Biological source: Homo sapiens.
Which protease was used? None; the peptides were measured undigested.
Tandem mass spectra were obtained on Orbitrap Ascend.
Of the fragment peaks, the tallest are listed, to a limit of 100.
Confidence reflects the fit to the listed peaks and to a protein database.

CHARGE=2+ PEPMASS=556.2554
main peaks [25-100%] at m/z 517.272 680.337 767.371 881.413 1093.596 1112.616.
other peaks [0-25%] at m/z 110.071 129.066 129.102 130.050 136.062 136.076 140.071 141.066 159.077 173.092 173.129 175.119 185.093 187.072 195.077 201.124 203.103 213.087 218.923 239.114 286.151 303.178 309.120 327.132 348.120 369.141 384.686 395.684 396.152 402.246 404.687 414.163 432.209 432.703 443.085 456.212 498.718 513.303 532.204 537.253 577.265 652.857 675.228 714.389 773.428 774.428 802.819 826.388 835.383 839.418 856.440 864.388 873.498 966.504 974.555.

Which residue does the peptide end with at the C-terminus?
R, arginine.

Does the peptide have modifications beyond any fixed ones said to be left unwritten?
The answer is no.

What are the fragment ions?
175.119 is y1 +R, 303.178 is y2 +Q, 402.246 is y3 +V, 517.272 is y4 +D, 680.337 is y5 +Y, 767.371 is y6 +S, 881.413 is y7 +N, 286.151 is y2-NH3, 864.388 is y7-NH3, 432.209 is y7-H2O^2+, 213.087 is b2-H2O, 327.132 is b3-H2O, 414.163 is b4-H2O, 203.103 is a2, 136.076 is imm. Y

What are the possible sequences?
1. ETNSYDVQR, 0.99

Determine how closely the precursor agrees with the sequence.
Error in ppm: +1.9 (calculated m/z 556.2544).

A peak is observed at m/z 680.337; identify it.
Peak at m/z 680.337, assigned y5: the last 5 residues (YDVQR), charge 1+.

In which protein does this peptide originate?
Villin-1 (VIL1, P09327), residues 130 to 138.